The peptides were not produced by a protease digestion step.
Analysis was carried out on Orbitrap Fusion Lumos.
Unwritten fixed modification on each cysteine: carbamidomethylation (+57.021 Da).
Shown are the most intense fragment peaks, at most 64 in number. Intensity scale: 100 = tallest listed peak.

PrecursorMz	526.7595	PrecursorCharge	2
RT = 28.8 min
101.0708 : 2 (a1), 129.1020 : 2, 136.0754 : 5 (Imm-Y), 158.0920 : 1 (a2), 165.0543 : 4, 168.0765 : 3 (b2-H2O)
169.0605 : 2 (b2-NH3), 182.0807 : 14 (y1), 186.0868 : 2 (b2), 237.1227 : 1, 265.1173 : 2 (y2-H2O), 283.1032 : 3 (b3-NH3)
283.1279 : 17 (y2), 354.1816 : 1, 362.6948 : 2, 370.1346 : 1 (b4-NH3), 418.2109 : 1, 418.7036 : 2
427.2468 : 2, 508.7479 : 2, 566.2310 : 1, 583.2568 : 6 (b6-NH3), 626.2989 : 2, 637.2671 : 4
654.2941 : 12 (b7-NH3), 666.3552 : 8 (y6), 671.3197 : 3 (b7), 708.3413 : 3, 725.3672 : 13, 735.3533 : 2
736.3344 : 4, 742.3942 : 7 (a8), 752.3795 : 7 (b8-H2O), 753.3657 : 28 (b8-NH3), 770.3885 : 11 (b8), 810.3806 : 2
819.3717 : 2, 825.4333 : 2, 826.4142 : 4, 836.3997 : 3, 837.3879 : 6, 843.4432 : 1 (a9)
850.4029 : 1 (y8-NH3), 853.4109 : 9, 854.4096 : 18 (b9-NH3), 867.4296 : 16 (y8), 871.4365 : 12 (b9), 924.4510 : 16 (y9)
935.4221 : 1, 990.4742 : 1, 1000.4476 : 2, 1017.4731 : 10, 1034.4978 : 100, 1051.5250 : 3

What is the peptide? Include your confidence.
1) QGNSGRAVTY 99%

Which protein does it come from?
Urokinase plasminogen activator surface receptor (PLAUR, Q03405, Homo sapiens), residues 100 to 109.

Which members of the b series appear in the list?
b2, b7, b8 and b9.

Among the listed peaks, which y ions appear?
y1, y2, y6, y8 and y9.